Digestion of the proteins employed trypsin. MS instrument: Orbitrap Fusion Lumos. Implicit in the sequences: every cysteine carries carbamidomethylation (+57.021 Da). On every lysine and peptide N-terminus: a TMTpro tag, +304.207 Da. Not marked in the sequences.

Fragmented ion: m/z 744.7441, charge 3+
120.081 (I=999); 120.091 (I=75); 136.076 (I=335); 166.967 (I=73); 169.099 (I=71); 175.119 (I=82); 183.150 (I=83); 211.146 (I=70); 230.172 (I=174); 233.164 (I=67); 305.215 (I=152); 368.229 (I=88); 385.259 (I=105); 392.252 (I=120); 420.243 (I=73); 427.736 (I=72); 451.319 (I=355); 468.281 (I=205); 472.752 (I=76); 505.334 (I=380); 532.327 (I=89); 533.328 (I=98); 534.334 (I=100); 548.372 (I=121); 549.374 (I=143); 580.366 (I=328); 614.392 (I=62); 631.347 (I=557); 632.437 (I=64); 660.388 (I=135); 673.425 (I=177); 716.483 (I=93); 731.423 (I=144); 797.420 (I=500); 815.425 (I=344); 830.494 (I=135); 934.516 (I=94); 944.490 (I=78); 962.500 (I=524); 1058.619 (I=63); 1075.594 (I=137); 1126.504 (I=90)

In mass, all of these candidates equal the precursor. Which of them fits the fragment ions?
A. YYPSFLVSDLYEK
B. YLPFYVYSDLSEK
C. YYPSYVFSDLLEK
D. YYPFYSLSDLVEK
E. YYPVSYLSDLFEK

Final answer: A, YYPSFLVSDLYEK. The matched b and y ions number 7 for A, 3 for B, 5 for C, 4 for D and 4 for E.

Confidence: 99%
Interpreted peaks:
m/z 120.081: imm(F)
m/z 136.076: imm(Y)
m/z 305.215: tag ion
m/z 420.243: y(4)-NH3 2+
m/z 451.319: y(1)
m/z 468.281: b(1)
m/z 580.366: y(2)
m/z 631.347: b(2)
m/z 797.420: b(4)-H2O
m/z 815.425: b(4)
m/z 944.490: b(5)-H2O
m/z 962.500: b(5)
m/z 1075.594: b(6)